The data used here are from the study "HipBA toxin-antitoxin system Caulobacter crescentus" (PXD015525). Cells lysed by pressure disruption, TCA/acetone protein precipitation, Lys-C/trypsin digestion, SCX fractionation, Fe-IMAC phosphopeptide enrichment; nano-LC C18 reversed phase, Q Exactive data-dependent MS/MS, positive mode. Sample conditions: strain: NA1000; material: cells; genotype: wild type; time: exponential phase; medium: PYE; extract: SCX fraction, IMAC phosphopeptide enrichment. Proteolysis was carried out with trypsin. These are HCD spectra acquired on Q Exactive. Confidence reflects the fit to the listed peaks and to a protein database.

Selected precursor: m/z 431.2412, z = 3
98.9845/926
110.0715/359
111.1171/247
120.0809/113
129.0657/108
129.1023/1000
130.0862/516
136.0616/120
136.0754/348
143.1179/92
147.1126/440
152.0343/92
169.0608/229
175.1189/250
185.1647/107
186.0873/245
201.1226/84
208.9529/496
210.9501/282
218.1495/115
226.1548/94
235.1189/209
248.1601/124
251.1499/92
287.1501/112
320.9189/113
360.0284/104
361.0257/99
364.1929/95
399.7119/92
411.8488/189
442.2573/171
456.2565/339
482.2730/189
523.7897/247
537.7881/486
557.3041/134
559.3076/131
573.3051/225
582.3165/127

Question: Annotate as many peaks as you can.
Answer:
mz,ion
147.1126,y1+ +K
218.1495,y2+ +A
364.1929,b6++
399.7119,b7++ +A
456.2565,b8++ +L
537.7881,b9++ +Y
573.3051,b10++ +A
129.1023,y1-H2O+
130.0862,y1-NH3+
201.1226,y2-NH3+
523.7897,y9-H2O++
559.3076,y10-H2O++
136.0754,Imm-Y

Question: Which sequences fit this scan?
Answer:
1) RADRVEALYAK [confident]

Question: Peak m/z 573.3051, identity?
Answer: m/z 573.3051, ion b10++, the first 10 residues (RADRVEALYA), charge 2+.

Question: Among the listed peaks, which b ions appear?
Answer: b6, b7, b8, b9 and b10.

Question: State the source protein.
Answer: Feruloyl-CoA synthetase (CCNA_03446, A0A0H3CBL8), residues 602 to 612.

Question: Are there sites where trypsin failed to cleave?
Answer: The peptide has 2, after R1 and R4.